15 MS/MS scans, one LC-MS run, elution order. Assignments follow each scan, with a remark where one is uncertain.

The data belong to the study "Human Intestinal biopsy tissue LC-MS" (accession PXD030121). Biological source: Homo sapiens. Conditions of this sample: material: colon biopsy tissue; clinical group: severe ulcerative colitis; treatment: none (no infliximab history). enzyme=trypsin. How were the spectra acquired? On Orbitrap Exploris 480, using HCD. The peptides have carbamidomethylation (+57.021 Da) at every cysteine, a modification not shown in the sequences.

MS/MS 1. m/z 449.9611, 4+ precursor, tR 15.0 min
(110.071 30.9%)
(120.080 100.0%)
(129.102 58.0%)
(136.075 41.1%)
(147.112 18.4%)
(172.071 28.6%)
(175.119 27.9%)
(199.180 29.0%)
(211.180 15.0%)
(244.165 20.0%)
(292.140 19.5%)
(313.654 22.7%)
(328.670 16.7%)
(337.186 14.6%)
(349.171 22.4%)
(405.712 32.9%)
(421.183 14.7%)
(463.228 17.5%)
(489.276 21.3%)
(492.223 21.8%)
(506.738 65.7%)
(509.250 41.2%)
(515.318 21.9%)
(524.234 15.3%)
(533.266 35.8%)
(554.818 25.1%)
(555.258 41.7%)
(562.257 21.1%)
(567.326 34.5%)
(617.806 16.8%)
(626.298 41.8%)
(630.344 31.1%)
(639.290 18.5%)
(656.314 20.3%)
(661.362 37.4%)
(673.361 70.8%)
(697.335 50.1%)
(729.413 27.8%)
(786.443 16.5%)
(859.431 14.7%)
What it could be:
  K(carb)HEAFESDLAAHQDR (0.80)
  (carb)-KHEAFESDLAAHQDR (0.05)
These differ only in where the modification sits.
Neutral mass: 1795.815 Da
Interpreted peaks (first sequence): 120.080 is immonium F, 506.738 is y9++, 697.335 is y6, 626.298 is y5, 555.258 is y4, 509.250 is b4, 405.712 is y7++, 110.071 is immonium H, 175.119 is y1, 313.654 is y5++, 349.171 is y6++, 492.223 is b4-NH3, 562.257 is y10-H2O++, 656.314 is b5, 292.140 is b2-NH3, 639.290 is b5-NH3, 463.228 is y8++, 421.183 is b3-NH3

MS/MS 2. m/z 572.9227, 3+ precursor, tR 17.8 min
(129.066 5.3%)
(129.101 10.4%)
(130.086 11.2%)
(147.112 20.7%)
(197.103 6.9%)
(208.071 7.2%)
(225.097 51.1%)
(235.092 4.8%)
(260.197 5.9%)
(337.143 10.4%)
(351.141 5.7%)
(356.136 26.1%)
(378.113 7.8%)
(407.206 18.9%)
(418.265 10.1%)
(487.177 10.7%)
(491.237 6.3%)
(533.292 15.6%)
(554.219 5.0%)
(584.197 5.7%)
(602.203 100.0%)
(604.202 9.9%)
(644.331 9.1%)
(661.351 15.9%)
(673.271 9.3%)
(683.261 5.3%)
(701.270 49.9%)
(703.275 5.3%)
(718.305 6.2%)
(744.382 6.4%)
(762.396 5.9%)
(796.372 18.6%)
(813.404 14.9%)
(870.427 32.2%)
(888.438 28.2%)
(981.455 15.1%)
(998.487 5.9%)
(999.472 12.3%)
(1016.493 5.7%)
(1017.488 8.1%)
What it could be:
  SHMMDVQGS(-h2o)TQDSAIK (0.60)
  SHMMDVQGST(-h2o)QDSAIK (0.30)
These differ only in where the modification sits.
Neutral mass: 1715.746 Da
Interpreted peaks (first sequence): 602.203 is b5, 225.097 is b2, 701.270 is b6, 870.427 is y9-H2O, 888.438 is y9, 356.136 is b3, 147.112 is y1, 407.206 is y8-H2O++, 661.351 is y6, 533.292 is y5, 813.404 is y8-H2O, 999.472 is y10-NH3, 130.086 is y1-NH3, 487.177 is b4, 129.101 is y1-H2O, 418.265 is y4, 378.113 is int(MMD), 197.103 is a2, 744.382 is y7-H2O, 260.197 is y2, 762.396 is y7, 998.487 is y10-H2O, 351.141 is b6++, 1016.493 is y10, 584.197 is b5-H2O, 683.261 is b6-H2O

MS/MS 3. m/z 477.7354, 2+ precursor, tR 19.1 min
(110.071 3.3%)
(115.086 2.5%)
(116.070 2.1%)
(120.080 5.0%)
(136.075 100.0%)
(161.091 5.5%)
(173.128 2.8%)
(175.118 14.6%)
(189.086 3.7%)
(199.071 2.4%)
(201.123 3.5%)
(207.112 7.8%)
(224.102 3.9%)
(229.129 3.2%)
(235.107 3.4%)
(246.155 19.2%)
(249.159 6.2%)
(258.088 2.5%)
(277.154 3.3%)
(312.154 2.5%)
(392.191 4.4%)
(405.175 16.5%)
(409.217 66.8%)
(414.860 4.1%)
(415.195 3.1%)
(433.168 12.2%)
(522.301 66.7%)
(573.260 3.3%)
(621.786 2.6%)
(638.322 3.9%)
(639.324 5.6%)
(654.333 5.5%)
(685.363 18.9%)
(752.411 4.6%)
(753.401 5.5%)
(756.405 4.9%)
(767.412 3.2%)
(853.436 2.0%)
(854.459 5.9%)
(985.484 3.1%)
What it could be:
  (pyro)-ESAYLYAR (0.75)
Neutral mass: 953.456 Da
Interpreted peaks: 136.075 is immonium Y, 409.217 is y3, 522.301 is y4, 246.155 is y2, 685.363 is y5, 405.175 is a4, 175.118 is y1, 433.168 is b4, 207.112 is int(AY-CO), 249.159 is int(YL-CO), 756.405 is y6, 392.191 is y3-NH3, 235.107 is int(AY), 277.154 is int(YL), 229.129 is y2-NH3, 199.071 is b2

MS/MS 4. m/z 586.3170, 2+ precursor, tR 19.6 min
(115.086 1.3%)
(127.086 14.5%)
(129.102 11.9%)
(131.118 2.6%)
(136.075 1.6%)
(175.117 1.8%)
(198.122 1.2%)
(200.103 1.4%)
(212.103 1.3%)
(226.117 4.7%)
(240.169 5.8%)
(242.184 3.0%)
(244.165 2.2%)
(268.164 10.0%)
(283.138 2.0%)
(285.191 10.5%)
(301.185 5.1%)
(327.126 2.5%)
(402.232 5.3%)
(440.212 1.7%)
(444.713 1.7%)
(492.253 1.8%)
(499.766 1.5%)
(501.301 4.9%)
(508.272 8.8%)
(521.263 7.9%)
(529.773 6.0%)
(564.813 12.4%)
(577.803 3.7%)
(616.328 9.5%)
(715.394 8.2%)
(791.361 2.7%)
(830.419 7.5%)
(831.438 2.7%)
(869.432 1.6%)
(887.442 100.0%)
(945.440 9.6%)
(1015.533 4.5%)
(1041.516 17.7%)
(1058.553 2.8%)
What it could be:
  IK(carb)GDVDVTGPK (0.90)
Monoisotopic mass: 1170.6245 Da; Bonds covered: 9 of 10; Neutral mass: 1170.619 Da
Interpreted peaks: 887.442 is y9, 1041.516 is y10-NH3, 129.102 is y1-H2O, 285.191 is b2, 268.164 is b2-NH3, 616.328 is y6, 715.394 is y7, 521.263 is y10-NH3++, 830.419 is y8, 529.773 is y10++, 402.232 is y4, 301.185 is y3, 501.301 is y5, 577.803 is precursor-NH3++, 244.165 is y2, 440.212 is b4-NH3, 869.432 is y9-H2O

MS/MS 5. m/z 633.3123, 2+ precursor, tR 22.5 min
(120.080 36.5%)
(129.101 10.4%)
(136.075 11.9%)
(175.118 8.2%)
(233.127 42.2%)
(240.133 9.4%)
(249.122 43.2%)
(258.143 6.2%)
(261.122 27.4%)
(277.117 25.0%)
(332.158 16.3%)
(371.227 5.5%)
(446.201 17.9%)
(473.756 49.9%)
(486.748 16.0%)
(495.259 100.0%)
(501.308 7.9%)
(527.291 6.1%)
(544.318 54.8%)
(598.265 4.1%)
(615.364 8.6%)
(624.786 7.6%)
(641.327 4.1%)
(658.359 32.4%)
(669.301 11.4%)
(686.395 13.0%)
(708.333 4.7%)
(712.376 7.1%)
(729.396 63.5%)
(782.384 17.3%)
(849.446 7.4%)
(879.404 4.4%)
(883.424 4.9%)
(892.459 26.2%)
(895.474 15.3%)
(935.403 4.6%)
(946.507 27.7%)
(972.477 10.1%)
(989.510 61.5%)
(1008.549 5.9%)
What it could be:
  FEPYANPTK(carb)R (0.85)
Monoisotopic mass: 1264.6200 Da; Bonds covered: 6 of 9; Neutral mass: 1264.610 Da
Interpreted peaks: 495.259 is y8++, 729.396 is y6, 989.510 is y8, 544.318 is y4, 249.122 is a2, 233.127 is int(PY-CO), 120.080 is immonium F, 658.359 is y5, 261.122 is int(PY), 892.459 is y7, 277.117 is b2, 446.201 is int(PYAN), 332.158 is int(PYA), 486.748 is y8-NH3++, 136.075 is immonium Y, 972.477 is y8-NH3, 175.118 is y1, 712.376 is y6-NH3, 527.291 is y4-NH3, 641.327 is y5-NH3

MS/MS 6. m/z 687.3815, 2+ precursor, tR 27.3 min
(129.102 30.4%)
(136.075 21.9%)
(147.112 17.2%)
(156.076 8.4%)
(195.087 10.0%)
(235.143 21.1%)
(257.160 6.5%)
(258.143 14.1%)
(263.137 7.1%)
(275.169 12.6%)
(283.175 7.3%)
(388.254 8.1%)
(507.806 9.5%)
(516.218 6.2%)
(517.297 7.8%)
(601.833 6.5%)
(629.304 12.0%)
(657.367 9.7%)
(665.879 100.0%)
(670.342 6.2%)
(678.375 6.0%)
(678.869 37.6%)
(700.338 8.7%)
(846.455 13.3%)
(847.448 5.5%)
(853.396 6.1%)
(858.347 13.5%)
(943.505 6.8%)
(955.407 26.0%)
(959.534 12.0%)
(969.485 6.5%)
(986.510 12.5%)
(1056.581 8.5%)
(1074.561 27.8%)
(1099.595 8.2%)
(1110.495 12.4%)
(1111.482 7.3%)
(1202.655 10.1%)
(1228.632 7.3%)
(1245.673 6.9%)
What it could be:
  K(carb)KDLSLEEIQK (0.55)
  (carb)-KKDLSLEEIQK (0.20)
  KK(carb)DLSLEEIQK (0.15)
These differ only in where the modification sits.
Neutral mass: 1372.748 Da
Interpreted peaks (first sequence): 678.869 is precursor-NH3++, 129.102 is y1-H2O, 1074.561 is y9, 147.112 is y1, 258.143 is y2-NH3, 846.455 is y7, 275.169 is y2, 986.510 is b8, 959.534 is y8, 1202.655 is y10, 1099.595 is b9, 388.254 is y3, 517.297 is y4, 283.175 is b2-NH3, 969.485 is b8-NH3, 257.160 is y2-H2O, 601.833 is y10++, 678.375 is precursor-H2O++

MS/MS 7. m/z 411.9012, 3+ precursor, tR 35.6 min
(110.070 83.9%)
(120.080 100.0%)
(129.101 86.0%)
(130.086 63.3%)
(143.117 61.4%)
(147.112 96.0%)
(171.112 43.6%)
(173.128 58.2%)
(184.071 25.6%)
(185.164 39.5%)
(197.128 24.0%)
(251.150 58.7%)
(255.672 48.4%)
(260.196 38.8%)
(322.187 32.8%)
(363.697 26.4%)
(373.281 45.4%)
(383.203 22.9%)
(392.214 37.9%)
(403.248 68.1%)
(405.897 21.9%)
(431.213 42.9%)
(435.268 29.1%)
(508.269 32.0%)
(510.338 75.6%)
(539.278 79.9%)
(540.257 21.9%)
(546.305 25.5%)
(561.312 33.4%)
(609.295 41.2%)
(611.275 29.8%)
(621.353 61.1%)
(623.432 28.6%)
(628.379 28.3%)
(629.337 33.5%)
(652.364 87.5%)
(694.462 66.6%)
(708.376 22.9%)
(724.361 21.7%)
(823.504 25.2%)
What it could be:
  GS(-h2o)GNLEAIHIIK (0.55)
  GSGNLE(-h2o)AIHIIK (0.25)
These differ only in where the modification sits.
Neutral mass: 1232.682 Da
Interpreted peaks (first sequence): 147.112 is y1, 129.101 is y1-H2O, 110.070 is immonium H, 510.338 is y4, 403.248 is y7-H2O++, 694.462 is y6, 130.086 is y1-NH3, 251.150 is int(IH), 255.672 is y4++, 373.281 is y3, 431.213 is b9++, 260.196 is y2, 322.187 is int(AIH), 611.275 is b7, 435.268 is int(AIHI), 623.432 is y5, 184.071 is b3, 823.504 is y7, 405.897 is precursor-H2O+++, 724.361 is b8

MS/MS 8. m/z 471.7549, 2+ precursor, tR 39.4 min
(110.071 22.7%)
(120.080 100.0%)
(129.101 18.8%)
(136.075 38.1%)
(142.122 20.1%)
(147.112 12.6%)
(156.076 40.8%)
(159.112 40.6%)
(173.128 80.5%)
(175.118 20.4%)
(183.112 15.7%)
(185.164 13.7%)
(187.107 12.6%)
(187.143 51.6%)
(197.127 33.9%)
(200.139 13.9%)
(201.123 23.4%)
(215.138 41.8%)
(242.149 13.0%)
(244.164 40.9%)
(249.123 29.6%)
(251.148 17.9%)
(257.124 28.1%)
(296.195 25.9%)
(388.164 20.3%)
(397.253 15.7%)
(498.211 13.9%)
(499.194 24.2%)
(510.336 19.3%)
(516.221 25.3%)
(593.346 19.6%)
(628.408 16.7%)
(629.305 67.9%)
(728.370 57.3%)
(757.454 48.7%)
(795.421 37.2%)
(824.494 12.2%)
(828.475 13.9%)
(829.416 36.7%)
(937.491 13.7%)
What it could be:
  LTVLQMTH (0.99)
Monoisotopic mass: 941.5004 Da; Bonds covered: 7 of 7; Neutral mass: 941.495 Da; Peptide ends: one end was not made by the enzyme
Interpreted peaks: 173.128 is int(TV-CO), 629.305 is y5, 728.370 is y6, 187.143 is a2, 215.138 is b2, 156.076 is y1, 829.416 is y7, 197.127 is b2-H2O, 257.124 is y2, 296.195 is b3-H2O, 516.221 is y4, 499.194 is y4-NH3, 201.123 is int(TV), 110.071 is immonium H, 388.164 is y3, 183.112 is int(TV-H2O), 498.211 is y4-H2O, 242.149 is int(LQ)

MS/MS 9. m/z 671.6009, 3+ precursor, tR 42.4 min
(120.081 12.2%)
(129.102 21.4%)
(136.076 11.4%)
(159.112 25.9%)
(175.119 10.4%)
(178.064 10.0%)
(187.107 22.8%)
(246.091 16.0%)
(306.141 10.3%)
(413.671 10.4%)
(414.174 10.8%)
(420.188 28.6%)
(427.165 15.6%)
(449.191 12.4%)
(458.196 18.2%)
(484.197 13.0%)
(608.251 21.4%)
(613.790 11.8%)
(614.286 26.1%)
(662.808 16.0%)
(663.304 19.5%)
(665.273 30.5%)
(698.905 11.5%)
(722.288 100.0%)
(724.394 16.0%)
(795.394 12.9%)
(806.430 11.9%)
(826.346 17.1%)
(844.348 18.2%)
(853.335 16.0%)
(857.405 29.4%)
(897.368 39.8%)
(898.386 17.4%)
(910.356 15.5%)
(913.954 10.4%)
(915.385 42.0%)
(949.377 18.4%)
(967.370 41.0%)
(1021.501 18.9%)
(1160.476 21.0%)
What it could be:
  CRCHPGFEGSACQCER picked at isotope +2 (0.30)
Neutral mass: 2011.781 Da (M+2 peak)
Interpreted peaks: 915.385 is b7, 967.370 is y8, 897.368 is b7-H2O, 665.273 is precursor-NH3+++, 949.377 is y8-H2O, 458.196 is b7++, 910.356 is y7, 484.197 is y8++, 449.191 is b7-H2O++, 120.081 is immonium F, 175.119 is y1

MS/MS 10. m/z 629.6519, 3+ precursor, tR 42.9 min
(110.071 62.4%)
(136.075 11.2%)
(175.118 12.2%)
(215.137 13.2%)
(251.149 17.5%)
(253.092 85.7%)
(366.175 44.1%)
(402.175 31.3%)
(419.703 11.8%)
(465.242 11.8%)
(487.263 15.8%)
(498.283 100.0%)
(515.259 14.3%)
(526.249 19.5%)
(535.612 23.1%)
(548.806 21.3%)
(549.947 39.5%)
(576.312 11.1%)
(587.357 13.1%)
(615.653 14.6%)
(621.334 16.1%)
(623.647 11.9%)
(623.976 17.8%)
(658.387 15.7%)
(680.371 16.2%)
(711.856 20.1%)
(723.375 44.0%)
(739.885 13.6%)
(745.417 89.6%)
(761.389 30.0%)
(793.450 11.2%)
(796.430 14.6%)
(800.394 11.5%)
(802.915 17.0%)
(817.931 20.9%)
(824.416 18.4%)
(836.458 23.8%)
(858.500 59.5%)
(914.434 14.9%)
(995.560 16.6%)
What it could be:
  DHLVTAYNHLFETK(carb)R (0.85)
Monoisotopic mass: 1885.9435 Da; Bonds covered: 9 of 14; Neutral mass: 1885.934 Da
Interpreted peaks: 253.092 is b2, 110.071 is immonium H, 366.175 is b3, 723.375 is y5, 761.389 is y12++, 836.458 is y6, 817.931 is y13++, 711.856 is y11++, 526.249 is b9++, 623.976 is precursor-NH3+++, 251.149 is int(HL), 487.263 is y7++, 914.434 is b8, 175.118 is y1, 623.647 is precursor-H2O+++, 465.242 is b4, 800.394 is b7, 136.075 is immonium Y, 576.312 is y4

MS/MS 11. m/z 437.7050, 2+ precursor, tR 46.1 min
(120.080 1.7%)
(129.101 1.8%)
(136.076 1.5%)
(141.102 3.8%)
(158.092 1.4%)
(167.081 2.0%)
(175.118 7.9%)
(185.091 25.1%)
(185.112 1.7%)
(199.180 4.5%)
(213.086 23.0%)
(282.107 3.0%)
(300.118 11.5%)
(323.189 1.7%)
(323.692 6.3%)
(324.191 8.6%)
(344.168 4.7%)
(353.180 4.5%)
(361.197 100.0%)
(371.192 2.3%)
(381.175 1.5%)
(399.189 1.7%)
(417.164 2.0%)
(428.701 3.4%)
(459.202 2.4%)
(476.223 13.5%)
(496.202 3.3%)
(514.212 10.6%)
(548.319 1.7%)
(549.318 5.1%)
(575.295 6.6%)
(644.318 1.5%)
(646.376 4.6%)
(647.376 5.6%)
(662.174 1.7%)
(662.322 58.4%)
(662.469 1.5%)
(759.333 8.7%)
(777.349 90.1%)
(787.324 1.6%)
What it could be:
  PDSVDWR (0.99)
Monoisotopic mass: 873.3981 Da; Bonds covered: 6 of 6; Neutral mass: 873.395 Da; Peptide ends: one end was not made by the enzyme
Interpreted peaks: 361.197 is y2, 777.349 is y6, 662.322 is y5, 185.091 is a2, 213.086 is b2, 476.223 is y3, 300.118 is b3, 514.212 is b5, 759.333 is y6-H2O, 175.118 is y1, 575.295 is y4, 344.168 is y2-NH3, 428.701 is precursor-H2O++, 496.202 is b5-H2O, 282.107 is b3-H2O, 371.192 is a4, 399.189 is b4, 381.175 is b4-H2O, 644.318 is y5-H2O, 158.092 is y1-NH3

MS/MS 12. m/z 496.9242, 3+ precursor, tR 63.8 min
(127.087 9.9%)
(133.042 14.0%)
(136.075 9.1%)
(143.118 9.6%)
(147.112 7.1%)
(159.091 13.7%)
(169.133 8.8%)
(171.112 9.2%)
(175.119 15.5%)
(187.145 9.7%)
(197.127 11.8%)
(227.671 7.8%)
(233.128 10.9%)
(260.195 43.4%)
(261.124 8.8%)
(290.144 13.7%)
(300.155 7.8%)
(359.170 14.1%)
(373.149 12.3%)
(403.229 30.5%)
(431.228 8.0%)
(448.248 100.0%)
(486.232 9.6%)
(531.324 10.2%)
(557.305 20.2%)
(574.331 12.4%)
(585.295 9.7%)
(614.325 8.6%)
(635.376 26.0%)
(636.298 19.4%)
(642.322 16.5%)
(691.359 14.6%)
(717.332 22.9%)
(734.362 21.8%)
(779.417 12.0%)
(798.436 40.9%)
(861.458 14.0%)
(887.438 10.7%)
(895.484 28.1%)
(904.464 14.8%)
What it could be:
  LGEWVGLCK(carb)IDR (0.90)
Monoisotopic mass: 1487.7555 Da; Bonds covered: 10 of 11; Neutral mass: 1487.751 Da
Interpreted peaks: 403.229 is y3, 717.332 is y5-NH3, 734.362 is y5, 557.305 is y4-NH3, 642.322 is b6, 175.119 is y1, 904.464 is y7, 359.170 is y5-NH3++, 133.042 is immonium C(cam), 290.144 is y2, 159.091 is immonium W, 574.331 is y4, 373.149 is int(GEW), 887.438 is y7-NH3, 585.295 is b5, 143.118 is a2, 486.232 is b4, 171.112 is b2, 614.325 is a6, 300.155 is b3

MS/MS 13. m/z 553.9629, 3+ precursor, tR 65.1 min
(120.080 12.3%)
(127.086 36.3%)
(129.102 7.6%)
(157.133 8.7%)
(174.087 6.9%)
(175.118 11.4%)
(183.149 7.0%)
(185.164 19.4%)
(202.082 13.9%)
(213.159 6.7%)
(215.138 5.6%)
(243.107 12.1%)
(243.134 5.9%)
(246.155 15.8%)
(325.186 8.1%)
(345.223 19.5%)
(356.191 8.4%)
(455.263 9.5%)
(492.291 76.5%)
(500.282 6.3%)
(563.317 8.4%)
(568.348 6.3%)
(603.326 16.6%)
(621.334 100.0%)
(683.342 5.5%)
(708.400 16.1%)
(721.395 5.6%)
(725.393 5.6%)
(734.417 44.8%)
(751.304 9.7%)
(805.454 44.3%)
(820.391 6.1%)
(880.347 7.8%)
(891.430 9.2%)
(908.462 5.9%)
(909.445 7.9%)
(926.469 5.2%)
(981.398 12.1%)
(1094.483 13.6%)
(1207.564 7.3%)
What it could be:
  GGSPLNTGK(carb)ALEFVAR (0.80)
  (carb)-GGSPLNTGKALEFVAR (0.05)
These differ only in where the modification sits.
Neutral mass: 1658.867 Da
Interpreted peaks (first sequence): 621.334 is y5, 492.291 is y4, 734.417 is y6, 805.454 is y7, 345.223 is y3, 603.326 is y5-H2O, 246.155 is y2, 202.082 is b3, 120.080 is immonium F, 175.118 is y1, 325.186 is int(PLN), 909.445 is b10-NH3, 174.087 is a3, 908.462 is b10-H2O, 243.134 is int(LE), 215.138 is int(LE-CO), 721.395 is y13-NH3++, 926.469 is b10

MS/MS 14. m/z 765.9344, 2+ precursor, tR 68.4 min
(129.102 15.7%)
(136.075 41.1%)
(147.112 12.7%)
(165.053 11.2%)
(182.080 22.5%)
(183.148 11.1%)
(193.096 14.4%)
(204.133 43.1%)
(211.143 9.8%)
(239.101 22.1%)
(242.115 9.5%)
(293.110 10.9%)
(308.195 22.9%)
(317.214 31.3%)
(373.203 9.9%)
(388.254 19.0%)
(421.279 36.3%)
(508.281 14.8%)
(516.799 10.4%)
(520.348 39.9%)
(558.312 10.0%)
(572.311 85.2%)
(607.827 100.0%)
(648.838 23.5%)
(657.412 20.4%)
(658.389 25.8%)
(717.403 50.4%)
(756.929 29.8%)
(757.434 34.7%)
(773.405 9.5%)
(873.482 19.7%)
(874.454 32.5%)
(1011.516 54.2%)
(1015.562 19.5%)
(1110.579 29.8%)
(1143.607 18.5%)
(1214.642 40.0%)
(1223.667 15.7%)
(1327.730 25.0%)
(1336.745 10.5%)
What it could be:
  PPILVHTDAAQALGK (0.99)
Monoisotopic mass: 1529.8566 Da; Bonds covered: 13 of 14; Neutral mass: 1529.854 Da; Peptide ends: one end was not made by the enzyme
Interpreted peaks: 607.827 is b12++, 572.311 is b11++, 1011.516 is y10, 717.403 is y14++, 204.133 is y2, 1214.642 is b12, 520.348 is b5, 421.279 is b4, 757.434 is precursor-H2O++ iso1, 874.454 is y9, 317.214 is y3, 1110.579 is y11, 756.929 is precursor-H2O++, 658.389 is y7, 1327.730 is b13, 308.195 is b3, 657.412 is b6, 873.482 is b8, 1015.562 is b10, 388.254 is y4, 1143.607 is b11, 129.102 is y1-H2O, 1223.667 is y12, 508.281 is b10++, 147.112 is y1, 183.148 is int(PI-CO), 1336.745 is y13, 211.143 is int(PI), 773.405 is y8

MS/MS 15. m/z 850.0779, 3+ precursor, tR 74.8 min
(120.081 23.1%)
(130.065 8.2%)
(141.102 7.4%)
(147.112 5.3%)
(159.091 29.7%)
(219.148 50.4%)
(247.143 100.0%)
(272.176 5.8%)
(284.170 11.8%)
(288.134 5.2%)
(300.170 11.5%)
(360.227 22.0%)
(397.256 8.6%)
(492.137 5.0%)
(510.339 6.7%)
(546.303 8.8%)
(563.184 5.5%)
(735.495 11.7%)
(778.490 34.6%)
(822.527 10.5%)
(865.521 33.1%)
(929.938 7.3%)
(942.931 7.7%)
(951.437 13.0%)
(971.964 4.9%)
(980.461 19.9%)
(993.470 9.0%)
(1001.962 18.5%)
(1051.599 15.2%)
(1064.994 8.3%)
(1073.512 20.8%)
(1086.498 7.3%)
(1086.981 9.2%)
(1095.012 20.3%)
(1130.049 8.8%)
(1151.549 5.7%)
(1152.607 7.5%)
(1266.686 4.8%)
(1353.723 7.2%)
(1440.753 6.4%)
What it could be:
  VFIWTCDDASSNTWSPK(carb)LLHK (0.90)
Monoisotopic mass: 2547.2216 Da; Bonds covered: 14 of 20; Neutral mass: 2547.212 Da
Interpreted peaks: 247.143 is b2, 219.148 is a2, 778.490 is y6, 865.521 is y7, 159.091 is immonium W, 120.081 is immonium F, 360.227 is b3, 1095.012 is y18++, 1001.962 is y17++, 1051.599 is y8, 951.437 is y16++, 284.170 is y2, 300.170 is int(IW), 546.303 is b4, 397.256 is y3, 942.931 is y16-NH3++, 1086.498 is y18-NH3++, 1353.723 is y11, 510.339 is y4, 1440.753 is y12, 272.176 is int(IW-CO), 1151.549 is y19++, 147.112 is y1, 288.134 is int(WT), 492.137 is int(TCDD), 1266.686 is y10